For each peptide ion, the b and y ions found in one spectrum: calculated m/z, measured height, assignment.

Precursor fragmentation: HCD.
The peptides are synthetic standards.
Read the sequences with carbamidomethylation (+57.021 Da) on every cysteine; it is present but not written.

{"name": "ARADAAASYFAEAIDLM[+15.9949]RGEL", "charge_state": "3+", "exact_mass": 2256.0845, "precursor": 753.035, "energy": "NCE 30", "mzs": [132.102, 439.212, 474.267, 512.746, 548.265, 556.284, 612.786, 621.302, 627.321, 648.304, 714.353, 734.387, 849.413, 851.411, 877.416, 962.498, 1024.485, 1033.535, 1095.522, 1162.577, 1233.614, 1295.601], "intensities": [110, 130, 170, 280, 350, 150, 120, 210, 230, 90, 360, 310, 1000, 130, 860, 390, 280, 250, 160, 150, 100, 120], "annotation": ["y1", "b9^2+", "y4", "b10^2+", "b11^2+", "b6", "b12^2+", "y5", "b7", "b13^2+", "b8", "y6", "y7", "y15^2+", "b9", "y8", "b10", "y9", "b11", "y10", "y11", "b13"]}

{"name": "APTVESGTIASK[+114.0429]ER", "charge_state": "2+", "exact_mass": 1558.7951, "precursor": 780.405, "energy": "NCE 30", "mzs": [169.097, 175.119, 270.145, 304.162, 369.213, 498.256, 546.299, 585.288, 596.302, 633.331, 645.836, 696.360, 704.369, 743.357, 744.886, 817.453, 856.441, 918.500, 975.522, 1062.554, 1191.596, 1290.665, 1391.713], "intensities": [160, 40, 300, 50, 150, 230, 60, 60, 40, 250, 60, 50, 470, 40, 420, 260, 40, 180, 540, 1000, 860, 240, 260], "annotation": ["b2", "y1", "b3", "y2", "b4", "b5", "y3", "b6", "y10^2+", "y4", "y11^2+", "y12^2+", "y5", "b8", "y13^2+", "y6", "b9", "y7", "y8", "y9", "y10", "y11", "y12"]}

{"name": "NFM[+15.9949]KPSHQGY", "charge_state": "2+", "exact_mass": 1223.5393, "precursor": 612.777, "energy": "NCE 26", "mzs": [182.081, 239.103, 262.119, 367.161, 409.154, 429.700, 482.221, 493.729, 504.220, 522.240, 537.249, 555.755, 591.252, 688.305, 721.334, 816.400, 858.393, 963.435], "intensities": [90, 40, 320, 280, 350, 90, 350, 940, 110, 400, 120, 410, 60, 1000, 60, 400, 450, 470], "annotation": ["y1", "y2", "b2", "y3", "b3", "b7^2+", "y8^2+", "b8^2+", "y4", "b9^2+", "b4", "y9^2+", "y5", "y6", "b6", "y7", "b7", "y8"]}

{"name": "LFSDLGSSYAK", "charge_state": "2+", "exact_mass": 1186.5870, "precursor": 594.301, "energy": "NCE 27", "mzs": [147.113, 218.150, 261.160, 348.192, 381.213, 463.219, 464.225, 468.245, 537.759, 555.277, 576.303, 612.299, 725.383, 840.410, 927.442, 1074.510], "intensities": [30, 30, 360, 50, 20, 70, 20, 30, 40, 40, 30, 300, 150, 140, 1000, 130], "annotation": ["y1", "y2", "b2", "b3", "y3", "b4", "y9^2+", "y4", "y10^2+", "y5", "b5", "y6", "y7", "y8", "y9", "y10"]}

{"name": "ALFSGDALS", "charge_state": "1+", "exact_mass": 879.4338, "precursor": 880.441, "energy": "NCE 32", "mzs": [185.128, 219.134, 332.197, 419.229, 476.250, 591.277, 662.314, 696.320, 775.398], "intensities": [1000, 112, 629, 247, 67, 955, 933, 90, 157], "annotation": ["b2", "y2", "b3", "b4", "b5", "b6", "b7", "y7", "b8"]}

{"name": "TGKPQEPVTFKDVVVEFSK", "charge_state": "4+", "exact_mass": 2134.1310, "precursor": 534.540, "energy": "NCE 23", "mzs": [147.113, 159.076, 234.145, 256.645, 287.171, 305.166, 321.166, 354.700, 369.693, 381.213, 405.224, 419.227, 433.571, 443.566, 469.751, 476.589, 498.945, 509.612, 510.256, 512.283, 525.795, 542.635, 599.329, 607.332, 609.324, 616.996, 641.325, 649.853, 659.695, 664.846, 678.702, 699.387, 708.393, 714.380, 738.378, 747.914, 763.914, 807.461, 812.435, 813.448, 837.446, 877.970, 922.488, 924.991, 938.494, 1085.563], "intensities": [20, 40, 30, 40, 30, 100, 470, 20, 300, 100, 140, 160, 10, 60, 30, 40, 810, 50, 240, 130, 130, 20, 80, 20, 410, 70, 470, 710, 90, 80, 440, 210, 130, 360, 10, 1000, 200, 30, 20, 50, 30, 30, 50, 30, 10, 10], "annotation": ["y1", "b2", "y2", "b5^2+", "b3", "y5^2+", "b6^2+", "y6^2+", "b7^2+", "y3", "b11^3+", "b8^2+", "y11^3+", "b12^3+", "b9^2+", "b13^3+", "y13^3+", "b14^3+", "y4", "b5", "y9^2+", "b15^3+", "y10^2+", "b11^2+", "y5", "y16^3+", "b6", "y11^2+", "y17^3+", "b12^2+", "y18^3+", "y12^2+", "y6", "b13^2+", "b7", "y13^2+", "b14^2+", "y7", "y14^2+", "b15^2+", "b8", "b16^2+", "y8", "y16^2+", "b9", "b10"]}

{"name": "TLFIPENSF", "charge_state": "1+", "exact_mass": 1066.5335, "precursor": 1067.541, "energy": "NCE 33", "mzs": [215.139, 253.118, 362.207, 367.161, 475.292, 496.204, 593.257, 706.341], "intensities": [500, 40, 560, 130, 40, 20, 1000, 100], "annotation": ["b2", "y2", "b3", "y3", "b4", "y4", "y5", "y6"]}

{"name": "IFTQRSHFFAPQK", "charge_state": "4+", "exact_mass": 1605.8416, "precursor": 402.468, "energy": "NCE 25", "mzs": [147.113, 186.616, 261.160, 275.171, 369.203, 372.224, 435.733, 443.261, 449.570, 498.593, 509.267, 582.801, 590.330, 618.320, 623.328, 673.852, 737.398], "intensities": [80, 10, 20, 20, 30, 170, 50, 110, 280, 1000, 60, 30, 130, 50, 90, 90, 60], "annotation": ["y1", "y3^2+", "b2", "y2", "y6^2+", "y3", "b7^2+", "y4", "y11^3+", "y12^3+", "b8^2+", "b9^2+", "y5", "b10^2+", "y10^2+", "y11^2+", "y6"]}

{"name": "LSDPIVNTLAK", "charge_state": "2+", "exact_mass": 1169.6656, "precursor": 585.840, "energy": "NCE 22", "mzs": [147.113, 201.123, 218.150, 316.150, 331.234, 379.742, 413.203, 428.269, 432.282, 485.782, 526.287, 529.298, 546.325, 625.356, 645.393, 758.477, 855.530, 953.530, 970.557, 1024.567, 1057.589], "intensities": [30, 330, 40, 480, 10, 20, 40, 1000, 30, 820, 50, 40, 140, 50, 190, 90, 870, 20, 400, 10, 180], "annotation": ["y1", "b2", "y2", "b3", "y3", "y7^2+", "b4", "y8^2+", "y4", "y9^2+", "b5", "y10^2+", "y5", "b6", "y6", "y7", "y8", "b9", "y9", "b10", "y10"]}

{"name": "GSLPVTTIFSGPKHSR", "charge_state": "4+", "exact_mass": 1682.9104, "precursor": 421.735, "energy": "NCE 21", "mzs": [145.061, 258.145, 305.831, 341.193, 343.526, 355.198, 377.209, 384.709, 399.210, 410.891, 454.266, 458.243, 476.265, 513.960, 514.785, 555.314, 565.309, 615.833, 656.361, 665.367, 681.379, 713.894, 768.411, 915.480], "intensities": [70, 30, 40, 50, 50, 80, 60, 130, 40, 30, 70, 630, 1000, 140, 360, 10, 500, 540, 40, 90, 20, 20, 20, 20], "annotation": ["b2", "b3", "y8^3+", "y6^2+", "y9^3+", "b4", "y10^3+", "y7^2+", "y3", "y11^3+", "b5", "y8^2+", "y13^3+", "y14^3+", "y9^2+", "b6", "y10^2+", "y11^2+", "b7", "y12^2+", "y6", "y13^2+", "y7", "y8"]}

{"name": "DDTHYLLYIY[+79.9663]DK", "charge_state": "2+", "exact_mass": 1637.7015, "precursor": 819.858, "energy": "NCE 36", "mzs": [147.113, 231.061, 262.140, 332.109, 469.168, 505.169, 618.253, 632.231, 654.307, 704.831, 745.315, 781.317, 858.399, 894.401, 1007.485, 1021.463, 1134.547, 1170.548], "intensities": [230, 80, 260, 20, 580, 1000, 470, 490, 60, 10, 390, 470, 280, 280, 240, 130, 40, 220], "annotation": ["y1", "b2", "y2", "b3", "b4", "y3", "y4", "b5", "y9^2+", "y10^2+", "b6", "y5", "b7", "y6", "y7", "b8", "b9", "y8"]}

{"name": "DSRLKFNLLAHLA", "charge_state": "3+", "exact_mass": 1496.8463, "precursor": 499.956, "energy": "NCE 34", "mzs": [203.066, 203.139, 340.198, 359.167, 374.211, 411.235, 431.233, 472.251, 487.775, 513.808, 524.319, 544.317, 579.835, 600.346, 637.403, 648.365, 747.415, 751.446, 861.458, 898.515, 974.542, 1087.626, 1158.663], "intensities": [10, 310, 200, 110, 120, 150, 60, 110, 90, 10, 220, 60, 320, 240, 100, 1000, 60, 70, 50, 20, 20, 20, 140], "annotation": ["b2", "y2", "y3", "b3", "b6^2+", "y4", "b7^2+", "b4", "b8^2+", "y9^2+", "y5", "b9^2+", "b10^2+", "b5", "y6", "b11^2+", "b6", "y7", "b7", "y8", "b8", "b9", "b10"]}

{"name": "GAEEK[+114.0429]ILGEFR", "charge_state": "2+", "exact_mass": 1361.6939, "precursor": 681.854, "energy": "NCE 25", "mzs": [129.066, 175.119, 258.108, 322.187, 387.151, 451.230, 488.782, 508.251, 553.304, 617.825, 621.336, 629.289, 653.344, 734.420, 742.373, 855.457, 912.479, 976.557, 1041.521, 1105.600, 1188.589, 1234.643], "intensities": [60, 100, 60, 340, 80, 150, 100, 1000, 200, 270, 740, 310, 190, 580, 380, 590, 90, 260, 190, 120, 70, 30], "annotation": ["b2", "y1", "b3", "y2", "b4", "y3", "y7^2+", "y4", "y8^2+", "y9^2+", "y5", "b5", "y10^2+", "y6", "b6", "b7", "b8", "y7", "b9", "y8", "b10", "y9"]}